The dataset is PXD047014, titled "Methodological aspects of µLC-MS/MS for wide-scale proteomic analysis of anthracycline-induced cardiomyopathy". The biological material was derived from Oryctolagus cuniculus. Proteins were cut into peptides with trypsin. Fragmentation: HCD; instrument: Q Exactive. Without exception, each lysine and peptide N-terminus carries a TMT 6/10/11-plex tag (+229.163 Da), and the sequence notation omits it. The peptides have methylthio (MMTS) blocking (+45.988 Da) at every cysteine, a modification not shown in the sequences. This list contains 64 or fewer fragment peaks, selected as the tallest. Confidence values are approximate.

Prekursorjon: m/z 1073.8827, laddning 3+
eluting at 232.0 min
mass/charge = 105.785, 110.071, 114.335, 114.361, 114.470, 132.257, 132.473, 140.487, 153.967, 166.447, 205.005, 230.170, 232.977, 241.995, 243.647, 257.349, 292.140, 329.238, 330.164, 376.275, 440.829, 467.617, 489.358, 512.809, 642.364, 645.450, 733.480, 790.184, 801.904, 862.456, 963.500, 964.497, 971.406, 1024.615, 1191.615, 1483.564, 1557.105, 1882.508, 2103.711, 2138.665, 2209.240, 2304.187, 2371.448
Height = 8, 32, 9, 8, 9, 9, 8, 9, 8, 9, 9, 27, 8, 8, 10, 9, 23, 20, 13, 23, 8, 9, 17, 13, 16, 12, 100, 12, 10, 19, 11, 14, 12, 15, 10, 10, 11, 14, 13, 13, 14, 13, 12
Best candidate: VTPN[+0.9840]GYTLDQCIQTGVDNPGHPFIK (85%)
Mods: deamidation on N4; Molecular formula: C137[13C]8H225N33[15N]2O43S2; Share of listed intensity explained: 53%; Bond coverage: 9 of 24; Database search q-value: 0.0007; Source protein: Creatine kinase S-type, mitochondrial (CKMT2, G1T0U9); Location: 80-104; Observed mass: 3218.626 Da; Residues the ladder does not order: T2-N4, G5-Y6, L8-D9, Q10-N18, P19-H21, P22-F23
Identified fragments: 110.07 -> imm H; 230.17 -> cleaved tag; 292.14 -> PGH internal; 329.24 -> b1; 330.16 -> TLD internal; 376.28 -> y1; 489.36 -> y2; 512.81 -> y7++; 642.36 -> b4; 733.48 -> y4; 862.46 -> b6; 963.50 -> b7; 1024.62 -> y7; 1191.62 -> b9